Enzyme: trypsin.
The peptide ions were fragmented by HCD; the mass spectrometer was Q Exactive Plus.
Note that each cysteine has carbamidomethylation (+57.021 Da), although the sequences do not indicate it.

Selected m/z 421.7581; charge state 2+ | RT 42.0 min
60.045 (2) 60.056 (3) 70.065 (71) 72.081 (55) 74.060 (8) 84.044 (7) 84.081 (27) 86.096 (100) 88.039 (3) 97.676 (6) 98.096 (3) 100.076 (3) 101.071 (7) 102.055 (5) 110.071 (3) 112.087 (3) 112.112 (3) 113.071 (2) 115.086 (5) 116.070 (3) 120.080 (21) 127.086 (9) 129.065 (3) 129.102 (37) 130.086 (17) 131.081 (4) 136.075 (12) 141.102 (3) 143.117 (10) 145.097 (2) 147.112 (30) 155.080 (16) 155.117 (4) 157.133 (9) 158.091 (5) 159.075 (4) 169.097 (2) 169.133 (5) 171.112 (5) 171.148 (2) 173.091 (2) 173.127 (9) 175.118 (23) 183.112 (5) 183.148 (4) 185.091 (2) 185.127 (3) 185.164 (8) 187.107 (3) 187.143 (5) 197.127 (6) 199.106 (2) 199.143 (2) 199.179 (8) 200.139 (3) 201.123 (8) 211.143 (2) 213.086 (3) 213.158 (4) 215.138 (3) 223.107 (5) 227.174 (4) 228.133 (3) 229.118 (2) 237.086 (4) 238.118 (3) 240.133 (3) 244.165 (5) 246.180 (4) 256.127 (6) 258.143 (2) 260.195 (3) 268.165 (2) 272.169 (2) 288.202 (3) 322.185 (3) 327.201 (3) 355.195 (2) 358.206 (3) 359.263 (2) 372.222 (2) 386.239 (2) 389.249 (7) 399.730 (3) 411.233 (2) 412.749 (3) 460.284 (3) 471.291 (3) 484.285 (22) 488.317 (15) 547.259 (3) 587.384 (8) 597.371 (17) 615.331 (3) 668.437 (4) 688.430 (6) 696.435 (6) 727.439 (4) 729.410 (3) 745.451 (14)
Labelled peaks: 86.096 (Imm-L/I) | 70.065 (Imm-P) | 72.081 (Imm-V) | 175.118 (y1+) | 155.080 (b2+) | 488.317 (y4+) | 745.451 (y7+) | 127.086 (a2+) | 173.127 (TV-CO internal) | 201.123 (TV internal) | 587.384 (y5+) | 74.060 (Imm-T) | 389.249 (y3+) | 256.127 (b3+) | 197.127 (TL-H2O internal) | 688.430 (y6+) | 158.091 (y1-NH3+) | 183.112 (TV-H2O internal) | 187.143 (TL-CO internal) | 159.075 (GT internal) | 131.081 (GT-CO internal) | 727.439 (y7-H2O+) | 215.138 (TL internal) | 112.087 (Imm-R-NH3) | 412.749 (precursor-H2O++) | 228.133 (a3+) | 471.291 (y4-NH3+) | 288.202 (y2+) | 327.201 (a4+) | 238.118 (b3-H2O+) | 240.133 (GTV-H2O internal) | 372.222 (y3-NH3+) | 199.143 (VV internal) | 355.195 (b4+) | 171.148 (VV-CO internal) | 258.143 (GTV internal)
Top candidate: PGTVVTLR
How sure: very high
Chemical formula: C37H67N11O11; Precursor mass error: -0.6 ppm; Explained intensity: 52%; Observed mass: 841.502 Da; Stretches of unproven order: none